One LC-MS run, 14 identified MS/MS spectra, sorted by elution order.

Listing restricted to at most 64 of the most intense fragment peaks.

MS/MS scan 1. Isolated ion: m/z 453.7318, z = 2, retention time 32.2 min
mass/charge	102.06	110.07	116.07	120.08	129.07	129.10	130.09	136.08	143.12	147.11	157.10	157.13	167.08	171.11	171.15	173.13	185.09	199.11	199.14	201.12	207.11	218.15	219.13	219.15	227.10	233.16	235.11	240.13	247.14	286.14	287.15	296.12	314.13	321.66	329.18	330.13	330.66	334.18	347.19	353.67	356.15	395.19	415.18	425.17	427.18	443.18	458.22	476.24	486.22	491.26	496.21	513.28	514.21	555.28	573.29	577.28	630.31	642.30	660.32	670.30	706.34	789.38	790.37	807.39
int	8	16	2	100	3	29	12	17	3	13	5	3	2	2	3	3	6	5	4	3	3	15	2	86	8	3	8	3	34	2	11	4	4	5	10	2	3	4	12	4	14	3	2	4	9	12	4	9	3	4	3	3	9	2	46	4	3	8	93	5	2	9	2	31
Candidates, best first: {"VFSPEEAK": "confident, 99%"}
Ion assignments: immonium E at 102.06; immonium F at 120.08; y1-H2O at 129.10; y1-NH3 at 130.09; y1 at 147.11; int. SP-CO at 157.10; int. SP-H2O at 167.08; int. SP at 185.09; int. PE-CO at 199.11; y2-NH3 at 201.12; int. FS-CO at 207.11; y2 at 218.15; a2 at 219.15; int. PE at 227.10; int. FS at 235.11; b2 at 247.14; y5++ at 287.15; int. SPE-H2O at 296.12; int. SPE at 314.13; y6-H2O++ at 321.66; y3-H2O at 329.18; int. EEA at 330.13; y6++ at 330.66; b3 at 334.18; y3 at 347.19; int. PEE at 356.15; y7-H2O++ at 395.19; int. PEEA at 427.18; int. SPEE at 443.18; y4 at 476.24; y5-H2O at 555.28; y5 at 573.29; y6-H2O at 642.30; y6 at 660.32; y7-H2O at 789.38; y7 at 807.39

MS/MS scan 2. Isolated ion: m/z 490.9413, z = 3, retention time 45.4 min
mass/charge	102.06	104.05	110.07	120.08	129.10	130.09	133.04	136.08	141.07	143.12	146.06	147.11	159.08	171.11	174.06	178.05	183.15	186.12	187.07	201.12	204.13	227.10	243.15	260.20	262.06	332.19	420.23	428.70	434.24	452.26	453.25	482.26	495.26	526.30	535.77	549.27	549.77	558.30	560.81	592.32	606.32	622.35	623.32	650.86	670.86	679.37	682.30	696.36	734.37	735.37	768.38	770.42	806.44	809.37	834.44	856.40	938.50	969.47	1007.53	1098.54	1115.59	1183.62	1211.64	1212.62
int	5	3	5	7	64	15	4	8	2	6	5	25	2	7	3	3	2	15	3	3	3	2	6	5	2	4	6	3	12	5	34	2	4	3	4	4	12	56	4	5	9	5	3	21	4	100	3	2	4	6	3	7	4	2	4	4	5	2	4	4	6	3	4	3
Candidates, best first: {"IGGKPDRVVEC(+57.02)IK": "confident, 99%"}
Ion assignments: immonium E at 102.06; y1-H2O at 129.10; y1-NH3 at 130.09; immonium C(cam) at 133.04; a2 at 143.12; y1 at 147.11; b2 at 171.11; int. GK at 186.12; int. GGK at 243.15; y2 at 260.20; y3 at 420.23; y11+++ at 434.24; y7++ at 452.26; y12+++ at 453.25; b10++ at 526.30; y4 at 549.27; y9++ at 558.30; b11++ at 606.32; y10++ at 622.35; y11++ at 650.86; y12-NH3++ at 670.86; y12++ at 679.37; y9 at 1115.59

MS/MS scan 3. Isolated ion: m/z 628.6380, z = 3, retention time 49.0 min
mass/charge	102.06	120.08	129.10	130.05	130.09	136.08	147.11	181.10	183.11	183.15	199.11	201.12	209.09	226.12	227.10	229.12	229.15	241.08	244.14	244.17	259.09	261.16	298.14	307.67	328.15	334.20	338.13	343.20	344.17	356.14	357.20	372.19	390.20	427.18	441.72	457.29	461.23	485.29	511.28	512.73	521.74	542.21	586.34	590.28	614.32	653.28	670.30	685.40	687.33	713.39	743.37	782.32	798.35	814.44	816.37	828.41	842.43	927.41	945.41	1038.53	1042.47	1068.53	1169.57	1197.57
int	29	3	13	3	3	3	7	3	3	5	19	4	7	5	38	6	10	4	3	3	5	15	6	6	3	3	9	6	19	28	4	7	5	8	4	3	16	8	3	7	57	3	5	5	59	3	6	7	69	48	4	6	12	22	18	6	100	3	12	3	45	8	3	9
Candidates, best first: {"SRQLEVEPEEPEAENK": "confident, 99%"}
Ion assignments: immonium E at 102.06; y1-H2O at 129.10; y1-NH3 at 130.09; y1 at 147.11; int. EP-CO at 199.11; int. EV-CO at 201.12; int. EP-H2O at 209.09; int. EP at 227.10; int. EV at 229.12; int. EE-H2O at 241.08; b2 at 244.14; int. EE at 259.09; y2 at 261.16; int. PEA at 298.14; b5++ at 307.67; int. EPE-H2O at 338.13; y6++ at 344.17; int. EPE at 356.14; b6++ at 357.20; y3 at 390.20; int. EPEA at 427.18; a4 at 457.29; y4 at 461.23; b4 at 485.29; y9-H2O++ at 512.73; y9++ at 521.74; y5 at 590.28; b5 at 614.32; int. PEEPEA at 653.28; y6-NH3 at 670.30; a6 at 685.40; y6 at 687.33; b6 at 713.39; y7-H2O at 798.35; a7 at 814.44; y7 at 816.37; b7 at 842.43; y8-H2O at 927.41; y8 at 945.41; y9 at 1042.47; b9 at 1068.53; a10 at 1169.57; b10 at 1197.57

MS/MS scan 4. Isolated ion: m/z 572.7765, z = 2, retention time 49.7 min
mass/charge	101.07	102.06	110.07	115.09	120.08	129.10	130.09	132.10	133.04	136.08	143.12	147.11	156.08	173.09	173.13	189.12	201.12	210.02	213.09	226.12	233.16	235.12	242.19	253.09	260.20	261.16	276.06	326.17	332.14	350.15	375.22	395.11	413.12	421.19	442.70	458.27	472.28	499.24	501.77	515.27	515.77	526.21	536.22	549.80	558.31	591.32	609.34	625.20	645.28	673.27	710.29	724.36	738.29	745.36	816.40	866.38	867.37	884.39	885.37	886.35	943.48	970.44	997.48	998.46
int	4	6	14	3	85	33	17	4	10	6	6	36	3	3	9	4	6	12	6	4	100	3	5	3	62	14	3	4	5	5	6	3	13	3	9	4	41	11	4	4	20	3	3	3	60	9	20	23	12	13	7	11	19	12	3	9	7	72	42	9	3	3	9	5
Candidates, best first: {"FIC(+57.02)DHPDIK": "confident, 99%"}
Ion assignments: immonium H at 110.07; immonium F at 120.08; y1-H2O at 129.10; y1-NH3 at 130.09; immonium C(cam) at 133.04; y1 at 147.11; int. PD at 213.09; a2 at 233.16; int. HP at 235.12; y2-H2O at 242.19; int. DH at 253.09; y2 at 260.20; b2 at 261.16; int. C(+57.02)D at 276.06; int. PDI at 326.17; int. DHP at 350.15; y3 at 375.22; int. C(+57.02)DH at 413.12; b3 at 421.19; y7++ at 442.70; y4 at 472.28; y8++ at 499.24; int. IC(+57.02)DH at 526.21; b4 at 536.22; y5-H2O at 591.32; y5 at 609.34; a5 at 645.28; b5 at 673.27; y6 at 724.36; y7-H2O at 866.38; y7-NH3 at 867.37; y7 at 884.39; b7 at 885.37; y8 at 997.48

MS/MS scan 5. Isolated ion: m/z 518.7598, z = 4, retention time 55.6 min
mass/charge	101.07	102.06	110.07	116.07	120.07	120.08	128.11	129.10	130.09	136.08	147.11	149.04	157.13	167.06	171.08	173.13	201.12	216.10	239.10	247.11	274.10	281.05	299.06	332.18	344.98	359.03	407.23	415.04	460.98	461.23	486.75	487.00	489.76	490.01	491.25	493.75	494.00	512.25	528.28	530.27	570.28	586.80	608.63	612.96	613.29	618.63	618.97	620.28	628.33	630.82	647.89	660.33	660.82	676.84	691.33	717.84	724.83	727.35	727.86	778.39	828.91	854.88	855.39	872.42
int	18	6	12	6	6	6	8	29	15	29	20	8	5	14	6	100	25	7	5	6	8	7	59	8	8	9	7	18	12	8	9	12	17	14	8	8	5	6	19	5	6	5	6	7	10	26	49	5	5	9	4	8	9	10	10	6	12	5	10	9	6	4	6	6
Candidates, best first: {"TVQSTTGHC(+57.02)VHMRGLPYK": "fairly confident, 90%"}
Ion assignments: immonium Q at 101.07; immonium H at 110.07; y1-H2O at 129.10; y1-NH3 at 130.09; immonium Y at 136.08; y1 at 147.11; a2 at 173.13; b2 at 201.12; y3 at 407.23; y10++ at 630.82; y12++ at 727.86; y13++ at 778.39; y14++ at 828.91; y15++ at 872.42

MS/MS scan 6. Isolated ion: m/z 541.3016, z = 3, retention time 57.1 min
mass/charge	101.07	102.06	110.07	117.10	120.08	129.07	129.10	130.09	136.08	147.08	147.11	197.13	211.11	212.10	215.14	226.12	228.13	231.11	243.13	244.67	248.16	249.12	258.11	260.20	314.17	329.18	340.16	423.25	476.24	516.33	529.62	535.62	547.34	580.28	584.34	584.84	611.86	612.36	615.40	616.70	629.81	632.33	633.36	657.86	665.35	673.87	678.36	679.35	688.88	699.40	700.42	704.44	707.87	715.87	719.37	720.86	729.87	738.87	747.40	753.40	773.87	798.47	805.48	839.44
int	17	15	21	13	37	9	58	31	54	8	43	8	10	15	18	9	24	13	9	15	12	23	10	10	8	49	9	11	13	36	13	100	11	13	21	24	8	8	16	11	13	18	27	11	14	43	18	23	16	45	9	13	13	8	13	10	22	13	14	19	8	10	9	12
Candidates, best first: {"VQEPNQKVPVNELK": "confident, 99%"}
Ion assignments: immonium Q at 101.07; immonium E at 102.06; y1-H2O at 129.10; y1-NH3 at 130.09; y1 at 147.11; b2-NH3 at 211.11; b2 at 228.13; y2 at 260.20; a3 at 329.18; int. PNQ at 340.16; y5-H2O at 584.34; y10++ at 584.84; y11++ at 633.36; y12-H2O++ at 688.88; y6 at 699.40; y13-NH3++ at 753.40; y7 at 798.47

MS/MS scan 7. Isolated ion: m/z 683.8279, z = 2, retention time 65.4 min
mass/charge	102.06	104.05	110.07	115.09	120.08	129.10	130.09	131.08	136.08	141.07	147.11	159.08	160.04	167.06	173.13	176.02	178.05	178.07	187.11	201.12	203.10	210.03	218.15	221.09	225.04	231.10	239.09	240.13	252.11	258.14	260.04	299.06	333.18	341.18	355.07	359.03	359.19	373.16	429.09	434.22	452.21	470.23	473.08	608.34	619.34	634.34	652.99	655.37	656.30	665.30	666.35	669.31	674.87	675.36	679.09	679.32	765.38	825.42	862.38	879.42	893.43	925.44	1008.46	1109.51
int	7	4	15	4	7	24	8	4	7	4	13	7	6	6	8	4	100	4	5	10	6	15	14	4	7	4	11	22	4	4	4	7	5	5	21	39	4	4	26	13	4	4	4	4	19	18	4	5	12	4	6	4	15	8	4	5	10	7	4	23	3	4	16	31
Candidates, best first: {"GTVTENMSLTDAK": "confident, 99%"}
Ion assignments: immonium E at 102.06; immonium M at 104.05; y1-H2O at 129.10; y1-NH3 at 130.09; a2 at 131.08; b2-H2O at 141.07; y1 at 147.11; b2 at 159.08; y2-NH3 at 201.12; y2 at 218.15; b3-H2O at 240.13; b3 at 258.14; y3 at 333.18; b4-H2O at 341.18; b4 at 359.19; y4 at 434.22; b5-H2O at 470.23; y6 at 634.34; y7 at 765.38; y8-NH3 at 862.38; y8 at 879.42; y9 at 1008.46; y10 at 1109.51

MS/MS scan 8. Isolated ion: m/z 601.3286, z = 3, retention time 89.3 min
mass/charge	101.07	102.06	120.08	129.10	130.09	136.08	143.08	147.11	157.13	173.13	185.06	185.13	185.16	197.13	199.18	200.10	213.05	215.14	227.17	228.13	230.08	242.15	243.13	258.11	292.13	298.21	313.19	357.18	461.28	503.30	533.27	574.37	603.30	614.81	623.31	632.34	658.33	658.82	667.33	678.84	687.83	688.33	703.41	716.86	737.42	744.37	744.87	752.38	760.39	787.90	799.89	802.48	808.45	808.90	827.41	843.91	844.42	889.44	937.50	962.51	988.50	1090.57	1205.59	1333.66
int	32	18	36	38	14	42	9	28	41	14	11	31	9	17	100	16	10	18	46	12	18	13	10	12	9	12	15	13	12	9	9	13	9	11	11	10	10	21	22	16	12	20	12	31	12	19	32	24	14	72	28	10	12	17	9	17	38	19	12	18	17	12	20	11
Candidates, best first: {"LLAAVQDQC(+57.02)VEIRSAK picked at isotope +1": "confident, 99%"}
Ion assignments: immonium Q at 101.07; immonium E at 102.06; y1-H2O at 129.10; y1-NH3 at 130.09; y1 at 147.11; a2 at 199.18; b2 at 227.17; int. AAV at 242.15; b3 at 298.21; y4 at 461.28; y5 at 574.37; y10++ at 603.30; y11-H2O++ at 658.33; y11-NH3++ at 658.82; y11++ at 667.33; y6 at 703.41; y12++ at 716.86; y13++ at 752.38; y14++ at 787.90; y7 at 802.48; y8 at 962.51; y9 at 1090.57; y10 at 1205.59; y11 at 1333.66

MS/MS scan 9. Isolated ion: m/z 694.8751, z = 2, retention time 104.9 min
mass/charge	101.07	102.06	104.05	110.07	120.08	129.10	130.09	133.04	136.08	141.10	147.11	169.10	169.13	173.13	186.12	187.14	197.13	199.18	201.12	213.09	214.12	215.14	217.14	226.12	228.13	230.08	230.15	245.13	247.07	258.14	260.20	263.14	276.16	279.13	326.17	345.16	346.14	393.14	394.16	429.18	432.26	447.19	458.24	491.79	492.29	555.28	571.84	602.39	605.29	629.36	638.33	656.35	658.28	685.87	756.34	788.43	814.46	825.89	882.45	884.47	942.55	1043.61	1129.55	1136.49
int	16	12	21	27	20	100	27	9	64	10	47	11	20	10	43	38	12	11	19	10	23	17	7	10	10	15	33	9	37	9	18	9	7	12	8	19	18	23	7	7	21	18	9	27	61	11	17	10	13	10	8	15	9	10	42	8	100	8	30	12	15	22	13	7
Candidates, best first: {"MDVTKPDLSAALK": "confident, 99%"}
Ion assignments: immonium M at 104.05; y1-H2O at 129.10; y1-NH3 at 130.09; y1 at 147.11; b2 at 247.07; y2 at 260.20; int. PDL at 326.17; b3 at 346.14; b4-H2O at 429.18; b4 at 447.19; int. PDLSAA at 555.28; y11++ at 571.84; y6 at 602.39; y12++ at 629.36; p-H2O++ at 685.87; y8 at 814.46; y9 at 942.55; y10 at 1043.61; b11 at 1129.55

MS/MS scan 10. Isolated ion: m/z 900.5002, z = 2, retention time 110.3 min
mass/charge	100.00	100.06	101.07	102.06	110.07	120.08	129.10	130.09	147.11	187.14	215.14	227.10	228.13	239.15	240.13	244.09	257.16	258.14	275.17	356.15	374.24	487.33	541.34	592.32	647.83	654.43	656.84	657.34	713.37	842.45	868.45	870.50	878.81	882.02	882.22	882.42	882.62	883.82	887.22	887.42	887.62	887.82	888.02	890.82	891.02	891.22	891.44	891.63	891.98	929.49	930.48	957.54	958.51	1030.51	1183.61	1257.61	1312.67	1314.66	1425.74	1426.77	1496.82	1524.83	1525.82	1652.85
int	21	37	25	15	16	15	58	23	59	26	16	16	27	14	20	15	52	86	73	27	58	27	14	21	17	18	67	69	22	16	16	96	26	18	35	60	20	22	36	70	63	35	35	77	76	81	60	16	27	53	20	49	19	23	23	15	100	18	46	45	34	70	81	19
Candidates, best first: {"LATVRITDSPEEIVQK picked at isotope +1": "confident, 99%"}
Ion assignments: immonium Q at 101.07; immonium E at 102.06; y1-H2O at 129.10; y1-NH3 at 130.09; y1 at 147.11; y2-H2O at 257.16; y2-NH3 at 258.14; y2 at 275.17; int. PEE at 356.15; y3 at 374.24; y4 at 487.33; b5 at 541.34; b11++ at 592.32; b12-H2O++ at 647.83; b6 at 654.43; b12++ at 656.84; b12++ isotope at 657.34; b13++ at 713.37; y7 at 842.45; b8 at 870.50; y8 at 929.49; b9 at 957.54; b12 at 1312.67; b13 at 1425.74; y13-NH3 at 1496.82; b14 at 1524.83; b14 isotope at 1525.82

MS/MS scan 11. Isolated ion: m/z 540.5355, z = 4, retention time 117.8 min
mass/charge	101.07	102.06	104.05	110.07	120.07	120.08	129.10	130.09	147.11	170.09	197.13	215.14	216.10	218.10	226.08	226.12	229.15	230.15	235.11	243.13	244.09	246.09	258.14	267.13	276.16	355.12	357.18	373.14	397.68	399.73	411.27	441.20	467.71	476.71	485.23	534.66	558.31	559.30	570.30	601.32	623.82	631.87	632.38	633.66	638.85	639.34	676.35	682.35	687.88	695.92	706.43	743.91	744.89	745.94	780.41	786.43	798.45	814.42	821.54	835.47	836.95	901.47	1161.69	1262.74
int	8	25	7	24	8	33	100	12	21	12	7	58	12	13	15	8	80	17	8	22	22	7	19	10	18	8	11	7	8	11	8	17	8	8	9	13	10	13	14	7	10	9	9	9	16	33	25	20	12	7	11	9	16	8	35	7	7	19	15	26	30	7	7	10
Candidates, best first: {"LENELANKEAILRQMEEK picked at isotope +1": "confident, 99%"}
Ion assignments: immonium Q at 101.07; immonium E at 102.06; immonium M at 104.05; y1-H2O at 129.10; y1-NH3 at 130.09; y1 at 147.11; a2 at 215.14; b2 at 243.13; y2-H2O at 258.14; y2 at 276.16; int. ENE-H2O at 355.12; b3 at 357.18; int. ENE at 373.14; y14+++ at 558.31; y9++ at 559.30; y15+++ at 601.32; y10++ at 623.82; y16+++ at 639.34; y17+++ at 682.35; y11++ at 687.88; y12++ at 744.89; y13++ at 780.41; y14++ at 836.95; y15++ at 901.47

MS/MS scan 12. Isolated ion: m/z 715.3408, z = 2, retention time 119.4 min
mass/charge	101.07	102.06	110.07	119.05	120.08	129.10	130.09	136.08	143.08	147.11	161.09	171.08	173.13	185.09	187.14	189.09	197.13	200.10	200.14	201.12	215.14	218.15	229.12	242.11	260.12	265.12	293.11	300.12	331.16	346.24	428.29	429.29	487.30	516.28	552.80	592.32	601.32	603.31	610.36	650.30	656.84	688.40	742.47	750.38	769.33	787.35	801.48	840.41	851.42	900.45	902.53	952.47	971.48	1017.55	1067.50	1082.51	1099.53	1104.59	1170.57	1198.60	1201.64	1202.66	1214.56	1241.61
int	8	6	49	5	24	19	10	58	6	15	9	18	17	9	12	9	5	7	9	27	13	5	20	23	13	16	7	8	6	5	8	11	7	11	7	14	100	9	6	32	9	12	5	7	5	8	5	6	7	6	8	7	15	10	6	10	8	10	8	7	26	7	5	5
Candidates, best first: {"TSAAQAIHPGC(+57.02)GFL": "fairly confident, 90%"}
Ion assignments: immonium Q at 101.07; immonium H at 110.07; immonium F at 120.08; a2 at 161.09; b2-H2O at 171.08; b2 at 189.09; b3-H2O at 242.11; b3 at 260.12; b4 at 331.16; y6 at 650.30; y7 at 787.35; y8 at 900.45; y9 at 971.48; y10-NH3 at 1082.51; y10 at 1099.53; y11 at 1170.57; y12 at 1241.61

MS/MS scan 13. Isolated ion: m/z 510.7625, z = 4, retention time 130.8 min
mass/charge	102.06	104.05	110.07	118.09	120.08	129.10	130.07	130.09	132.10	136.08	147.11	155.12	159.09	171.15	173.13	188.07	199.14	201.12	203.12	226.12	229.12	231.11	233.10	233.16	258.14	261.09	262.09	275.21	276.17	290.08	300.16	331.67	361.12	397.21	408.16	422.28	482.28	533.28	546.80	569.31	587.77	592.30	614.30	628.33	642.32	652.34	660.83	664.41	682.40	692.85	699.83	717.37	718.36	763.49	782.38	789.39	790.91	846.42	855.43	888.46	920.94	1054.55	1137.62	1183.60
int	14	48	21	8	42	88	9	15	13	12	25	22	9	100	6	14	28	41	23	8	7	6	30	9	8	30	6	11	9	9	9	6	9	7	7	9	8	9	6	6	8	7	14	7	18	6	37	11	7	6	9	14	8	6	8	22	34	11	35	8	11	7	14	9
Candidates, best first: {"VVMEFLHEC(+57.02)MVNKFKK picked at isotope +1": "confident, 99%"}
Ion assignments: immonium E at 102.06; immonium M at 104.05; immonium H at 110.07; immonium F at 120.08; y1-H2O at 129.10; y1-NH3 at 130.09; y1 at 147.11; a2 at 171.15; b2 at 199.14; int. VM-CO at 203.12; int. VM at 231.11; int. ME-CO at 233.10; int. ME at 261.09; int. EC(+57.02)-CO at 262.09; y2 at 275.21; int. KF at 276.17; int. EC(+57.02) at 290.08; int. MEF at 408.16; y3 at 422.28; y9++ at 592.30; y14+++ at 614.30; y10++ at 660.83; y5 at 664.41; y11++ at 717.37; y6 at 763.49; y12++ at 790.91; y13-H2O++ at 846.42; y13++ at 855.43; y14++ at 920.94; y8 at 1054.55; y9 at 1183.60

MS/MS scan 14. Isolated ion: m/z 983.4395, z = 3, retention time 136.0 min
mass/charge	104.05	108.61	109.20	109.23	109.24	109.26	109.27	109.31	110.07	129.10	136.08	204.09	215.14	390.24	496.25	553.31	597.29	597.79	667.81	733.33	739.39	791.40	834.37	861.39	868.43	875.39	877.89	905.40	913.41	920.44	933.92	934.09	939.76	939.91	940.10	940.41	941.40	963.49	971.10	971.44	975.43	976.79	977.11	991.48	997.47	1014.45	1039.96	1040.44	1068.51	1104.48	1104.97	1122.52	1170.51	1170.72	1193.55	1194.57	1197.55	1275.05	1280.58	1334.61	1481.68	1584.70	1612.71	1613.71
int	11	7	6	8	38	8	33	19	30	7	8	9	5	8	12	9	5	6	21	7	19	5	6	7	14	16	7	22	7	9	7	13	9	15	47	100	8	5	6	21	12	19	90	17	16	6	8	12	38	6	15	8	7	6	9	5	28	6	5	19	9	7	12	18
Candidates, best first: {"EIRTQYEAMASSNMHEAEEWYRSK picked at isotope +2": "fairly confident, 85%", "EIRTQYEAMASSN(+0.98)MHEAEEWYRSK picked at isotope +1": "doubtful, 10%"}
Ion assignments (best match): immonium M at 104.05; immonium H at 110.07; y1-H2O at 129.10; immonium Y at 136.08; a2 at 215.14; y3 at 390.24; b8++ at 496.25; y4 at 553.31; b10++ at 597.29; b10++ isotope at 597.79; y10++ at 667.81; y11++ at 733.33; y5 at 739.39; b6 at 791.40; y6 at 868.43; b15++ at 875.39; b7 at 920.44; y23+++ at 939.76; b16++ at 939.91; y23+++ isotope at 940.10; b16++ isotope at 940.41; a8 at 963.49; b17++ at 975.43; p-NH3+++ at 977.11; b8 at 991.48; y7 at 997.47; b18++ at 1039.96; y8 at 1068.51; b19++ at 1104.48; b19++ isotope at 1104.97; b9 at 1122.52; y9 at 1197.55; b11 at 1280.58; y10 at 1334.61; b13 at 1481.68; b14 at 1612.71; b14 isotope at 1613.71

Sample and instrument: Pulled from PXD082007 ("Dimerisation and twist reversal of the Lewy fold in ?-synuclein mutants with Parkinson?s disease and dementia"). The biological source of the sample is Homo sapiens. Sample conditions: material: brain; extract: sarkosyl-insoluble fraction; method: label-free LC-MS/MS, Q Exactive Plus. The digestion used trypsin. The peptide ions were fragmented by HCD.